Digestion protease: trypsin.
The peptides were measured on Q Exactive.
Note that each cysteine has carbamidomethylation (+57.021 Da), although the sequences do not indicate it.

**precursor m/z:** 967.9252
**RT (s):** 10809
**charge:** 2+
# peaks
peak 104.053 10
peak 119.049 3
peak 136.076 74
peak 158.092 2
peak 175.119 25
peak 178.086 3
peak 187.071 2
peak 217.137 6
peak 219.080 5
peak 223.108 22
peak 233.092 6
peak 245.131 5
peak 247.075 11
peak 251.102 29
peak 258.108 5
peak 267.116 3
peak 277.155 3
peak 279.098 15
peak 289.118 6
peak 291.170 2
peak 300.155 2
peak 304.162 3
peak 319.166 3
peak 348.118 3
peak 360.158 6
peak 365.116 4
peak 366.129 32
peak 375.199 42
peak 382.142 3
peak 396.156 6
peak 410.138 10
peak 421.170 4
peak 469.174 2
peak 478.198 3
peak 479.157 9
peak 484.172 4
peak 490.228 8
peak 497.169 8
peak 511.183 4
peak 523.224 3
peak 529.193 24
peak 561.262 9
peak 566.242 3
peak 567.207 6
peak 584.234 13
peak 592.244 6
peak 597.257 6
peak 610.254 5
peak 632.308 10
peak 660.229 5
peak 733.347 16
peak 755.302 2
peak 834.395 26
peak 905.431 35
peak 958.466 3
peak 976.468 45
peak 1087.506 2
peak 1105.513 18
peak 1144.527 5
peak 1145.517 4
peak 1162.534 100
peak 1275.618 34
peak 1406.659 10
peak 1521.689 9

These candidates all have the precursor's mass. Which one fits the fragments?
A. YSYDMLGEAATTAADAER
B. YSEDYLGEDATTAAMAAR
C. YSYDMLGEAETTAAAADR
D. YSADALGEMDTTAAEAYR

YSYDMLGEAATTAADAER, candidate A.

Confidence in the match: 0.99
Peak annotations: y1 at 175.12; y2 at 304.16; y3 at 375.20; y4 at 490.23; y5 at 561.26; y7 at 733.35; y8 at 834.40; y9 at 905.43; y10 at 976.47; y11 at 1105.51; y12 at 1162.53; y13 at 1275.62; y14 at 1406.66; y15 at 1521.69; b2 at 251.10; b4 at 529.19; b5 at 660.23; y1-17 at 158.09; y10-18 at 958.47; y11-18 at 1087.51; y12-18 at 1144.53; y12-17 at 1145.52; b2-18 at 233.09; b3-18 at 396.16; b4-18 at 511.18; b6-18 at 755.30; a2 at 223.11; int(GE) at 187.07; int(ML-28) at 217.14; int(DM-28) at 219.08; int(ML) at 245.13; int(DM) at 247.08; int(GEA) at 258.11; int(YD) at 279.10; int(LGE) at 300.16; int(SYD-18) at 348.12; int(DML) at 360.16; int(SYD) at 366.13; int(YDM) at 410.14; int(SYDM) at 497.17; int(YDML) at 523.22; imm(M) at 104.05; imm(Y) at 136.08